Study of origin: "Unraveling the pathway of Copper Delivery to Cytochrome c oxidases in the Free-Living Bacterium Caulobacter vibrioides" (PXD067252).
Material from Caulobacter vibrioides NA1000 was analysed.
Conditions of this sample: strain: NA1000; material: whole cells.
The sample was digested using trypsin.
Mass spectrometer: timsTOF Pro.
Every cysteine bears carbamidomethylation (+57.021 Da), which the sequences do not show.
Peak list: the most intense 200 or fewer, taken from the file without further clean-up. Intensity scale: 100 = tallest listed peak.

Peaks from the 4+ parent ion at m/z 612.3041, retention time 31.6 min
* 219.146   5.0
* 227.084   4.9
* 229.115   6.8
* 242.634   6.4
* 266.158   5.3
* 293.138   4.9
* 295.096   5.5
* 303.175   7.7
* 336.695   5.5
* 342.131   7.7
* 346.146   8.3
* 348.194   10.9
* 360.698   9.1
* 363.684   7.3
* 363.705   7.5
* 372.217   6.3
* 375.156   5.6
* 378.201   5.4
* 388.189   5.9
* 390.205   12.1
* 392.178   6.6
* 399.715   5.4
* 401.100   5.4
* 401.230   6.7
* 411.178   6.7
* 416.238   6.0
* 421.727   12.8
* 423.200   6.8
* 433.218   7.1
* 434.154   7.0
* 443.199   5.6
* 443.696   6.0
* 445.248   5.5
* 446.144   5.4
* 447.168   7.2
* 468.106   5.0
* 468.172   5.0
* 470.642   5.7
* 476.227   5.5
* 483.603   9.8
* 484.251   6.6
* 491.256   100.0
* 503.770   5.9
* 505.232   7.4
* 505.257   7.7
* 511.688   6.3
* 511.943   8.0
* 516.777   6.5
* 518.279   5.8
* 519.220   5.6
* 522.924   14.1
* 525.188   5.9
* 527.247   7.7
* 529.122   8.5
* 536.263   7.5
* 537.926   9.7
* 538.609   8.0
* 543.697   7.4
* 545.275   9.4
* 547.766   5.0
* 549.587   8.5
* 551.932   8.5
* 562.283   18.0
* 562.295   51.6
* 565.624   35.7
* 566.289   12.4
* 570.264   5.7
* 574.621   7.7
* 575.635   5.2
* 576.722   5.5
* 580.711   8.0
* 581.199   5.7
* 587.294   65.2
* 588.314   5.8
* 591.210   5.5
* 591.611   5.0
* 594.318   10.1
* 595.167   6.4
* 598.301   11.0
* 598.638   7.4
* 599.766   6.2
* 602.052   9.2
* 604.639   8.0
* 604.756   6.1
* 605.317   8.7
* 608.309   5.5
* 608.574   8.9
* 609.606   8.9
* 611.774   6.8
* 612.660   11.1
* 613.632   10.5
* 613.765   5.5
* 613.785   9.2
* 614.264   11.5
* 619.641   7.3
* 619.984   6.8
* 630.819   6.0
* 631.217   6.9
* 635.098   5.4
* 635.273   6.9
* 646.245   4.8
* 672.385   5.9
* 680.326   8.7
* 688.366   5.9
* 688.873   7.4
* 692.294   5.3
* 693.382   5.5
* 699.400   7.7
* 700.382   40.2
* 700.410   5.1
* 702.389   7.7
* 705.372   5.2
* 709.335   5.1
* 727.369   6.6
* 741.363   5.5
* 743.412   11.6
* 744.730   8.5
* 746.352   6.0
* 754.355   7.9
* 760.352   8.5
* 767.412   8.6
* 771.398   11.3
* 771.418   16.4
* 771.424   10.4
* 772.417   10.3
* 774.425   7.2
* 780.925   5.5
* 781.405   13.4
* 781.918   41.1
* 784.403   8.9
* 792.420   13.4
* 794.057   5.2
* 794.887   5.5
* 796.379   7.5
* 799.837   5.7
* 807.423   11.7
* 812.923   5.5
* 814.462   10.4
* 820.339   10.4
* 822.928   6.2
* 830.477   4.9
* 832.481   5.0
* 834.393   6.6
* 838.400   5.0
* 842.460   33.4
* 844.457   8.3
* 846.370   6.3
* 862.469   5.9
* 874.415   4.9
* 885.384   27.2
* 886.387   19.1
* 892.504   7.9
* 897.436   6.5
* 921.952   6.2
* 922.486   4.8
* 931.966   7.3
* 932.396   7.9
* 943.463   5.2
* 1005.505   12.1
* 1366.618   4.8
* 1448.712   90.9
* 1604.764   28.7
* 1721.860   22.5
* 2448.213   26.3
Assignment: ERFPGIAAPHKEDICYATTNR 0.99
PTMs: only the fixed ones
Molecular formula: C106H164N32O33S
Monoisotopic mass: 2445.1859 Da
Measured neutral mass: 2445.187 Da
Order not shown by the fragments: E1-F3, P4-G5, H10-D13, T19-R21
Fragment matches: 390.205 (y_3+) | 401.230 (int. RFP) | 421.727 (b_8++) | 433.218 (b_3+) | 443.199 (y_7++) | 491.256 (y_4+) | 545.275 (y_5-NH3+) | 562.295 (y_5+) | 570.264 (b_5-NH3+) | 574.621 (b_15+++) | 587.294 (b_5+) | 594.318 (b_11-NH3++) | 672.385 (a_6+) | 700.382 (b_6+) | 754.355 (y_12++) | 771.418 (b_7+) | 772.417 (b_7+ isotope) | 781.405 (b_14++) | 814.462 (a_8+) | 838.400 (y_14++) | 842.460 (b_8+) | 885.384 (y_7+) | 886.387 (y_7+ isotope) | 921.952 (y_16-NH3++) | 922.486 (b_9-NH3+) | 1448.712 (b_13+) | 1604.764 (y_13+) | 1721.860 (b_15+)